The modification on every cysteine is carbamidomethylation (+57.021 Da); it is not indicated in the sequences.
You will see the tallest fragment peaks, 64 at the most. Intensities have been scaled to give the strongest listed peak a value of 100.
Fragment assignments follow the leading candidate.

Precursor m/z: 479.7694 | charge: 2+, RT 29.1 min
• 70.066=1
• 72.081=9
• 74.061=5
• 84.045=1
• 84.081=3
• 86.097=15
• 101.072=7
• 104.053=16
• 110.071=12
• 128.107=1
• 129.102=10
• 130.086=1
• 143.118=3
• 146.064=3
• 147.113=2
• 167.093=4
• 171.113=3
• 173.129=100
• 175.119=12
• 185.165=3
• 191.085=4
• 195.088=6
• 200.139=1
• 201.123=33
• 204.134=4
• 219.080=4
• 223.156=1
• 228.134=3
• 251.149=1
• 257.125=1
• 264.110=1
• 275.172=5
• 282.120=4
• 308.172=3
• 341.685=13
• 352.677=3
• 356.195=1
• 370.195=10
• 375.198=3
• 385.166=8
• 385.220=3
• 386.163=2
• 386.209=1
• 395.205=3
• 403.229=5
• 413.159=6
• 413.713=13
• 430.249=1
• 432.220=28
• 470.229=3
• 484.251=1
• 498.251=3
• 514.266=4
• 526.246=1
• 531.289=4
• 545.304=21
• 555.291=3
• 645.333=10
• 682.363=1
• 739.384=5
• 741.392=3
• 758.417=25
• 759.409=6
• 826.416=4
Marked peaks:
imm V: 72.08
a1: 74.06
imm Q-17: 84.05
imm K-17: 84.08
imm L/I: 86.10
imm Q: 101.07
y1-18: 129.10
y1-17: 130.09
y1: 147.11
a2: 173.13
internal-LN-28: 200.14
b2: 201.12
y2: 204.13
internal-LN: 228.13
internal-QQ: 257.13
y3: 275.17
internal-LNQ: 356.20
y4-18: 385.22
y4: 403.23
internal-LNQQ: 484.25
y5-17: 514.27
y5: 531.29
y6: 645.33
y7-17: 741.39
y7: 758.42
Proposed sequence: TVLNQQAGK - 0.99
Mods: none | Elemental formula: C40H71N13O14 | Mass error: -0.1 ppm | Cleavages seen: 7 of 8 | Protein match: Large ribosomal subunit protein uL29 (rpmC, Q9HWE3) | Position in protein: 55-63 | Measured neutral mass: 957.524 Da | Order not shown by the fragments: T1-V2
Apparently also in the isolation window: MSGHLGAER, charge 2, m/z 479.23; its peaks: y1 175.12, b2 219.08, y3 375.20, b4 413.16, y4 432.22, b5 526.25, y5 545.30, y6 682.36, y7 739.38, y8 826.42

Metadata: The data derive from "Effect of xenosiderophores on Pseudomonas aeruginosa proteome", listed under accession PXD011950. The material is from Pseudomonas aeruginosa PAO1. Sample details: strain: PAO1; material: cell lysate; medium: iron-starvation medium. Peptides were generated by digestion with trypsin. Which instrument? Q Exactive.